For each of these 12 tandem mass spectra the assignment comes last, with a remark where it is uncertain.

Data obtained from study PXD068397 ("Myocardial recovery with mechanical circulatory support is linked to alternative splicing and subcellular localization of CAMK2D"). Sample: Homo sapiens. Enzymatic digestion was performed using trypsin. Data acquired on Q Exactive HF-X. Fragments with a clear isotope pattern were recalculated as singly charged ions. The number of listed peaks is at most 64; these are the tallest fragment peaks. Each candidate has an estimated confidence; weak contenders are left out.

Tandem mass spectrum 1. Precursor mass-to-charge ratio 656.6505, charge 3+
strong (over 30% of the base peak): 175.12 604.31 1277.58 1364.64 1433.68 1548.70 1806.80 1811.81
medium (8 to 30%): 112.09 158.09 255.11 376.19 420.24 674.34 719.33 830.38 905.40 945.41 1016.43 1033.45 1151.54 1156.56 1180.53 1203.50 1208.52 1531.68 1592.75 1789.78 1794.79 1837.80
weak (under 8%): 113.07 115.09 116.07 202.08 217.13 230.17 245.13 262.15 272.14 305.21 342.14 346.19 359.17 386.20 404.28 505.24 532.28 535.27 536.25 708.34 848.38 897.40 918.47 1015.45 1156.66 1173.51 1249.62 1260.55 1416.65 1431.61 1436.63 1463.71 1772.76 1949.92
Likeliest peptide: [TMTpro]-DDRPFQGEDVENSR
Chance of being right: 99%
Also possible: none
Mods: a TMTpro tag on the N-terminus | Monoisotopic mass: 1966.9305 Da | Cleavages seen: 13 of 13 | Species: Homo sapiens | Order not fixed by the main ion series: none
Assigned peaks: Imm-R-NH3 112.09 | y1-NH3 158.09 | y1 175.12 | NS internal 202.08 | y2-NH3 245.13 | y2 262.15 | DR internal 272.14 | whole tag 305.21 | b3²⁺ 346.19 | y3-NH3 359.17 | y3 376.19 | b4-NH3²⁺ 386.20 | b1 420.24 | y4 505.24 | b6²⁺ 532.28 | b2 535.27 | y5 604.31 | b3-NH3 674.34 | y12-H2O²⁺ 708.34 | y6 719.33 | y7 848.38 | y8 905.40 | b5-NH3 918.47 | y9-H2O 1015.45 | y9-NH3 1016.43 | y9 1033.45 | y10 1180.53 | b8 1249.62 | y11-NH3 1260.55 | y11 1277.58 | b9 1364.64 | y12-NH3 1416.65 | y12 1433.68 | b10 1463.71 | y13-NH3 1531.68 | y13 1548.70 | b11 1592.75

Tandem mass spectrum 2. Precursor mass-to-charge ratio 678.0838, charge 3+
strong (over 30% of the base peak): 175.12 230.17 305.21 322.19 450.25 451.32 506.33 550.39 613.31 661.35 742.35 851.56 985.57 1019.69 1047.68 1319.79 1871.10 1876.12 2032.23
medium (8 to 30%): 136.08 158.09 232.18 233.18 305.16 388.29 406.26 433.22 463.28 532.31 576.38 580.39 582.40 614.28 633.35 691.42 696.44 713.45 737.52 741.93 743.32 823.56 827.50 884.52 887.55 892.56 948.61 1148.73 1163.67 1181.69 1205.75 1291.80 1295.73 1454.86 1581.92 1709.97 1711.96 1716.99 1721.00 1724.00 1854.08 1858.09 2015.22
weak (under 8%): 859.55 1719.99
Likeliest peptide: [TMTpro]-K[TMTpro]NPVTGNYVK[TMTpro]
Chance of being right: 99%
Also possible: none
Mods: a TMTpro tag on the N-terminus, a TMTpro tag on K1 and a TMTpro tag on K10 | Monoisotopic mass: 2031.2298 Da | Cleavages seen: 9 of 9 | Species: Homo sapiens | Order not fixed by the main ion series: none
Assigned peaks: Imm-Y 136.08 | whole tag 305.21 | y1 451.32 | y2 550.39 | y3 713.45 | b1 737.52 | b8²⁺ 741.93 | a2 823.56 | y4 827.50 | b2 851.56 | y5 884.52 | b3 948.61 | y6 985.57 | a4 1019.69 | b4 1047.68 | b5 1148.73 | y8-H2O 1163.67 | y8 1181.69 | b6 1205.75 | a7 1291.80 | y9 1295.73 | b7 1319.79 | b9 1581.92 | parent 2032.23

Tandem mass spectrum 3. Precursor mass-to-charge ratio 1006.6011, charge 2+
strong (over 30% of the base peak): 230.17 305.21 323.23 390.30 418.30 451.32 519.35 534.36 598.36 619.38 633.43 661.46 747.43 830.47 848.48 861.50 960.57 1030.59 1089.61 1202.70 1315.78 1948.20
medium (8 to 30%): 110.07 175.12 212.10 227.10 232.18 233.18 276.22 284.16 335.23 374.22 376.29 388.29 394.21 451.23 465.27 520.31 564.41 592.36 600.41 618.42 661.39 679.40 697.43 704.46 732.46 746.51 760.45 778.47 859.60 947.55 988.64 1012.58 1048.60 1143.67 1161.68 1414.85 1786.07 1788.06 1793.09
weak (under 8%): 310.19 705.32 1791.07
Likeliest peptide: [TMTpro]-ITVNEVELLVM[Oxidation]K[TMTpro]
Chance of being right: 99%
Also possible: none
Mods: a TMTpro tag on the N-terminus, oxidation on M11 and a TMTpro tag on K12 | Monoisotopic mass: 2011.1884 Da | Cleavages seen: 11 of 11 | Species: Homo sapiens | Order not fixed by the main ion series: none
Assigned peaks: whole tag 305.21 | a1 390.30 | b1 418.30 | y1 451.32 | b2 519.35 | y2-CH4SO 534.36 | y2 598.36 | b3-H2O 600.41 | b3 618.42 | y3-CH4SO 633.43 | y3 697.43 | a4 704.46 | b4 732.46 | y4-CH4SO 746.51 | y10²⁺ 747.43 | y5-CH4SO 859.60 | b5 861.50 | b6 960.57 | y6-CH4SO 988.64 | b7 1089.61 | b8 1202.70 | b9 1315.78 | b10 1414.85

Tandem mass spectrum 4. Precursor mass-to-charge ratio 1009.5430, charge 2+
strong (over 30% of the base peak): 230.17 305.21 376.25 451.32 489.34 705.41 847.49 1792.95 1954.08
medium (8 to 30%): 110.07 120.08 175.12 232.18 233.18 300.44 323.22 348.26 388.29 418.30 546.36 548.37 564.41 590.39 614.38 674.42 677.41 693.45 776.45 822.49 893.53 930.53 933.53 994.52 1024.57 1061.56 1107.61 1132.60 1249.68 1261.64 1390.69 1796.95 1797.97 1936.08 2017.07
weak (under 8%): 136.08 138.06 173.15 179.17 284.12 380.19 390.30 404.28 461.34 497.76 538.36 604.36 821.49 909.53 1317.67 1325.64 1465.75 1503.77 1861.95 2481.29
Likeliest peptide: [TMTpro]-AITDAAM[Oxidation]MAEELK[TMTpro]
Chance of being right: 99%
Also possible: none
Mods: a TMTpro tag on the N-terminus, oxidation on M7 and a TMTpro tag on K13 | Monoisotopic mass: 2017.0721 Da | Cleavages seen: 12 of 12 | Order not fixed by the main ion series: none
Assigned peaks: whole tag 305.21 | a1 348.26 | b1 376.25 | y1 451.32 | a2 461.34 | b2 489.34 | y2 564.41 | b3 590.39 | y3 693.45 | b4 705.41 | b5 776.45 | y4 822.49 | b6 847.49 | y5 893.53 | b7-CH4SO 930.53 | b7 994.52 | y6 1024.57 | b8-CH4SO 1061.56 | y7-CH4SO 1107.61 | b9-CH4SO 1132.60 | y9-CH4SO 1249.68 | b10-CH4SO 1261.64 | b10 1325.64 | b11-CH4SO 1390.69 | y11-CH4SO 1465.75 | b12-CH4SO 1503.77

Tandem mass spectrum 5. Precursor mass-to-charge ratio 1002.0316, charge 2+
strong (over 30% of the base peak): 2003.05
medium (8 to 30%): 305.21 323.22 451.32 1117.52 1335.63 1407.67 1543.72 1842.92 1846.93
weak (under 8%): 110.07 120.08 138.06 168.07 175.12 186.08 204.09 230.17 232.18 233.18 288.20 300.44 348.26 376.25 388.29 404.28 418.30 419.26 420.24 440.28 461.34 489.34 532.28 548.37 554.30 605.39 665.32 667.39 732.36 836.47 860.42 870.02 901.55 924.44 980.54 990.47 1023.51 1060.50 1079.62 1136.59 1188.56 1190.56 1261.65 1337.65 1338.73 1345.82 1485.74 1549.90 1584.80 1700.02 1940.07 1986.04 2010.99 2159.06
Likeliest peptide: [TMTpro]-NMDTSAVLAEIPAGPGR
Chance of being right: 90%
Also possible: none
Mods: a TMTpro tag on the N-terminus | Monoisotopic mass: 2002.0478 Da | Cleavages seen: 8 of 16 | Species: Homo sapiens | Order not fixed by the main ion series: M2-D3, T4-A6, A9-E10, P12-G16
Assigned peaks: y1 175.12 | whole tag 305.21 | b1 419.26 | b2-H2O 532.28 | y6 554.30 | b3 665.32 | y7 667.39 | b6 924.44 | y10 980.54 | b7 1023.51 | y11 1079.62 | b8 1136.59 | y14 1338.73 | y16 1584.80 | parent 2003.05

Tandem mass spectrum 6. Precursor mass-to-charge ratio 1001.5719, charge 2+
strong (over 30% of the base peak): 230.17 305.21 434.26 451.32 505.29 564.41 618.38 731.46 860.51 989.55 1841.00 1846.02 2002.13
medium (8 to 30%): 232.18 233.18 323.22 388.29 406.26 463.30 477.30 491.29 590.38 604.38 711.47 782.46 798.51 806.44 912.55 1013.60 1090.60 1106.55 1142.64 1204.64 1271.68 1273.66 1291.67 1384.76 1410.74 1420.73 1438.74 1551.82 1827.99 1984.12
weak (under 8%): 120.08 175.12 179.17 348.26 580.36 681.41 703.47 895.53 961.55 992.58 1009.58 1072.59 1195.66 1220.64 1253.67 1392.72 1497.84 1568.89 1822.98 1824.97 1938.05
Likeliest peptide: [TMTpro]-EALLEETNSFLK[TMTpro]
Chance of being right: 99%
Also possible: none
Mods: a TMTpro tag on the N-terminus and a TMTpro tag on K12 | Monoisotopic mass: 2001.1280 Da | Cleavages seen: 11 of 11 | Species: Homo sapiens | Order not fixed by the main ion series: none
Assigned peaks: Imm-F 120.08 | whole tag 305.21 | a1 406.26 | b1 434.26 | y1 451.32 | a2 477.30 | b2 505.29 | y2 564.41 | a3 590.38 | b3 618.38 | a4 703.47 | y3 711.47 | b4 731.46 | y4 798.51 | b5 860.51 | y5 912.55 | a6 961.55 | b6 989.55 | parent-H2O²⁺ 992.58 | y6 1013.60 | b7-H2O 1072.59 | b7 1090.60 | y7 1142.64 | b8 1204.64 | y8-H2O 1253.67 | y8 1271.68 | b9-H2O 1273.66 | b9 1291.67 | y9 1384.76 | a10 1410.74 | b10-H2O 1420.73 | b10 1438.74 | y10 1497.84 | b11 1551.82 | y11 1568.89 | parent 2002.13

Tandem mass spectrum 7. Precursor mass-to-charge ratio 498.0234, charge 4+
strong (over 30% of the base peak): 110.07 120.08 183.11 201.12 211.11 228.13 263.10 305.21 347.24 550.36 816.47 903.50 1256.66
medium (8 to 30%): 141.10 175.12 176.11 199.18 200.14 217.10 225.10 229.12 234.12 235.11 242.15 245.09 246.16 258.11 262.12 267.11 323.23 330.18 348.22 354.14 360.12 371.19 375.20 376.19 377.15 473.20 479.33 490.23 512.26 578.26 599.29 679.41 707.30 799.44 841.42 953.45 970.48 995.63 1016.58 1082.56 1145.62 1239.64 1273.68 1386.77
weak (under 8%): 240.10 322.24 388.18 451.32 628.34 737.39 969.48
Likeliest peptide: [TMTpro]-LNFDLIQELSHEAR
Chance of being right: 99%
Also possible: none
Mods: a TMTpro tag on the N-terminus | Monoisotopic mass: 1988.0652 Da | Cleavages seen: 9 of 13 | Species: Homo sapiens | Order not fixed by the main ion series: L1-F3, D4-L5, E8-L9
Assigned peaks: Imm-H 110.07 | Imm-F 120.08 | y1 175.12 | y2 246.16 | whole tag 305.21 | y3 375.20 | y4 512.26 | y5 599.29 | b3 679.41 | y7 841.42 | y8 969.48 | y9 1082.56

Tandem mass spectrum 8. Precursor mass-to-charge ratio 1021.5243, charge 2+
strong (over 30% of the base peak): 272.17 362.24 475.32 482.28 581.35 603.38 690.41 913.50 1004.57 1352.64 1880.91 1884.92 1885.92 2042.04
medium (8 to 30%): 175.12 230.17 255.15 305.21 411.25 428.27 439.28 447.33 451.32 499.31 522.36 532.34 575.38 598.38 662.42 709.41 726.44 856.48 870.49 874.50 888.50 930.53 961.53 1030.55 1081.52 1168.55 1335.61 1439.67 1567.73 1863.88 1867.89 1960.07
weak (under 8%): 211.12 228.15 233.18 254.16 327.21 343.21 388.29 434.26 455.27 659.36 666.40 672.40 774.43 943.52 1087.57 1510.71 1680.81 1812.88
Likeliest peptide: [TMTpro]-AGVAFFHLQDYDQAR
Chance of being right: 55%
Also possible: [TMTpro]-AVGAFFHLQDYDQAR, probability 5%
Two adjacent residues could be the other way round.
Assigned peaks for the leading candidate: y1 175.12 | y2-H2O 228.15 | whole tag 305.21 | b3 532.34 | a4 575.38 | b4 603.38 | y11 1439.67 | y12 1510.71 | parent 2042.04

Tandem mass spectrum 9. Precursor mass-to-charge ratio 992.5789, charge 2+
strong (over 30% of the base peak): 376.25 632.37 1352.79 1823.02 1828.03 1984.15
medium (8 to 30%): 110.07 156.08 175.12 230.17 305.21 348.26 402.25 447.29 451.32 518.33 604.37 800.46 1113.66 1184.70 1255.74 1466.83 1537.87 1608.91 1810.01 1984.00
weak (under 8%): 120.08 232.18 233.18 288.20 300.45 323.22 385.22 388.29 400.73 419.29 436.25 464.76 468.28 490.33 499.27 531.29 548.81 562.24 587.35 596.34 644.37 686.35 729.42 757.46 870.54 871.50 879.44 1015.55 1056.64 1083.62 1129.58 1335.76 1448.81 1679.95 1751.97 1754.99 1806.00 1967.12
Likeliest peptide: [+304.2071]-AAAK[+304.2071]C[+71.0371]LDAVVSTR
Chance of being right: 90%
Also possible: none
Species: Homo sapiens
Assigned peaks: y1 175.12 | whole tag 305.21 | a1 348.26 | b1 376.25 | a2 419.29 | b2 447.29 | a3 490.33 | b3 518.33 | y6 632.37 | b7-NH3 1335.76 | b7 1352.79 | y10 1466.83 | y11 1537.87 | y12 1608.91 | parent 1984.15

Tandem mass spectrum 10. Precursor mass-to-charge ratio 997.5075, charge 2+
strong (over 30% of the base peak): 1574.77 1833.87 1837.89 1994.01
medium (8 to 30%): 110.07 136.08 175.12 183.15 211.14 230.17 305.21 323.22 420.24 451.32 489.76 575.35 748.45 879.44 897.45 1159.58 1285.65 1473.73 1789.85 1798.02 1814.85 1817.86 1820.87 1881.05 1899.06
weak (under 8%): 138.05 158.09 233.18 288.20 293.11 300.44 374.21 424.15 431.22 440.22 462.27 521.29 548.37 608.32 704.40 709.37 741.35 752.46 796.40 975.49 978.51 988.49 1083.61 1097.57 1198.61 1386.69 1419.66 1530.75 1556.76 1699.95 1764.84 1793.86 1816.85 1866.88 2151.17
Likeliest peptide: [TMTpro]-DTSTSTVYMELSSLR
Chance of being right: 99%
Also possible: none
Mods: a TMTpro tag on the N-terminus | Monoisotopic mass: 1992.9999 Da | Cleavages seen: 12 of 14 | Species: Homo sapiens | Order not fixed by the main ion series: V7-Y8
Assigned peaks: Imm-Y 136.08 | y1-NH3 158.09 | y1 175.12 | y2 288.20 | whole tag 305.21 | b1 420.24 | YME internal 424.15 | y4 462.27 | b2 521.29 | y5 575.35 | b3 608.32 | y6 704.40 | b4 709.37 | b5 796.40 | b6-H2O 879.44 | b6 897.45 | b7-H2O 978.51 | y9 1097.57 | b8 1159.58 | y10 1198.61 | y11 1285.65 | y12 1386.69 | b10 1419.66 | y13 1473.73 | y14-H2O 1556.76 | y14 1574.77 | parent 1994.01

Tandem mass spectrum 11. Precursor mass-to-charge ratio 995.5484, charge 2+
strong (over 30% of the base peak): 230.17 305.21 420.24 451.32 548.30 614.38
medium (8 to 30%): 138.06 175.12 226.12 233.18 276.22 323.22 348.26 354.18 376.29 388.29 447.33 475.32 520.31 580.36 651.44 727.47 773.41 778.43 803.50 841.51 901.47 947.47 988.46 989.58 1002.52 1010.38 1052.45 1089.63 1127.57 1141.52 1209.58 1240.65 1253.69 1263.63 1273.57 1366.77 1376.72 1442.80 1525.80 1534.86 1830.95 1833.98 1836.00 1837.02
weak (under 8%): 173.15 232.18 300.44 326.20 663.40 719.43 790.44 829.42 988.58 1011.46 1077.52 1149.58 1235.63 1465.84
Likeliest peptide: [TMTpro]-DQPQQTFNIYK[TMTpro]
Chance of being right: 99%
Also possible: none
Mods: a TMTpro tag on the N-terminus and a TMTpro tag on K11 | Monoisotopic mass: 1989.0817 Da | Cleavages seen: 9 of 10 | Species: Homo sapiens | Order not fixed by the main ion series: P3-Q4
Assigned peaks: QP internal 226.12 | whole tag 305.21 | QPQ internal 354.18 | b1 420.24 | y1 451.32 | a2 520.31 | b2 548.30 | y2 614.38 | y3 727.47 | b4 773.41 | y4 841.51 | b5 901.47 | y5 988.58 | b6 1002.52 | y6 1089.63 | b7 1149.58 | a8 1235.63 | b8 1263.63 | b9 1376.72 | y9 1442.80

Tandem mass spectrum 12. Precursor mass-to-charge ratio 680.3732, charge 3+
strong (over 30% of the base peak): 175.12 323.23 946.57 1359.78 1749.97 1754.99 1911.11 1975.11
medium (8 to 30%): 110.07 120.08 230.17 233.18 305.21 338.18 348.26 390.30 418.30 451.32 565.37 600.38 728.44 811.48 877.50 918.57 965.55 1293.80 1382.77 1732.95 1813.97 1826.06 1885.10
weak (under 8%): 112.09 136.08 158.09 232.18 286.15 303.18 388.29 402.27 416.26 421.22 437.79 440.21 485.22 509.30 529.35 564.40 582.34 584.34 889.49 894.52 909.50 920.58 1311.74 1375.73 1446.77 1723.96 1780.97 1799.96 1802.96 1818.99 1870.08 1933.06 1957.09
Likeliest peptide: [TMTpro]-VRISADAM[Oxidation]M[Oxidation]QALLGAR
Chance of being right: 90%
Also possible: none
Mods: a TMTpro tag on the N-terminus, oxidation on M8 and oxidation on M9 | Monoisotopic mass: 2038.0988 Da | Cleavages seen: 8 of 15 | Species: Homo sapiens | Order not fixed by the main ion series: V1-D6, G14-A15
Assigned peaks: Imm-R-NH3 112.09 | y1-NH3 158.09 | y1 175.12 | y3-NH3 286.15 | y3 303.18 | whole tag 305.21 | y4 416.26 | b7²⁺ 509.30 | y5 529.35 | y6 600.38 | y7 728.44 | y8-CH4SO 811.48 | a6 918.57 | b6 946.57 | b10-CH4SO 1375.73 | b11-CH4SO 1446.77